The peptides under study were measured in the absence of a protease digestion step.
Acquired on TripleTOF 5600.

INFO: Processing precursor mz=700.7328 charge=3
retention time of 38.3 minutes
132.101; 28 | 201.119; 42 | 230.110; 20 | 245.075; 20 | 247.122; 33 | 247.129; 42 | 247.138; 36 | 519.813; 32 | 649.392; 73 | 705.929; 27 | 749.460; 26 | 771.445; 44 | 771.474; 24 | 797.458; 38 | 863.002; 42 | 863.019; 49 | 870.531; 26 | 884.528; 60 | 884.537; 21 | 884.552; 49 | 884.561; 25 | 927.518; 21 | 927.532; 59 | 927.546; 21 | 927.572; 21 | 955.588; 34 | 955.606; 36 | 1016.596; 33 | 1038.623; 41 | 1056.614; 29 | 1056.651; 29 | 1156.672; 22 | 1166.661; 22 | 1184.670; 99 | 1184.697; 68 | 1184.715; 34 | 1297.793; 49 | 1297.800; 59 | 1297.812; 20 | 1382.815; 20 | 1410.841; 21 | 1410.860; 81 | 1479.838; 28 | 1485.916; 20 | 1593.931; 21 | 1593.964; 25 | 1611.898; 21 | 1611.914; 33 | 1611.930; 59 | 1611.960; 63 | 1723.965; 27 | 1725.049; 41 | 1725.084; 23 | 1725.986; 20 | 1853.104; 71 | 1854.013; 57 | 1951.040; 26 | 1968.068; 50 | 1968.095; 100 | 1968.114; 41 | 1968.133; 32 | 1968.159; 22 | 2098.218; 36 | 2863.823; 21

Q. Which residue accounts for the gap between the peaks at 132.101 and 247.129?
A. Difference 115.028, in line with aspartate (D) (residue mass 115.027).

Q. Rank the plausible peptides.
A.
1. APPVRHLIATQLLSNLEDI 99%

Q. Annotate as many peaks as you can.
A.
y1 132.101
int. TQ 230.110
int. ED 245.075
y2 247.129
b10-18^2 519.813
b12^2 649.392
b13^2 705.929
b14^2 749.460
b7 771.474
b15-18^2 797.458
b16^2 863.019
b8 884.552
b17^2 927.532
b9 955.588
b10-18 1038.623
b10 1056.614
b11-18 1166.661
b11 1184.697
b12 1297.793
b13 1410.860
b14-18 1479.838
b15-18 1593.931
b15 1611.930
b16 1725.049
b17 1854.013
b18-18 1951.040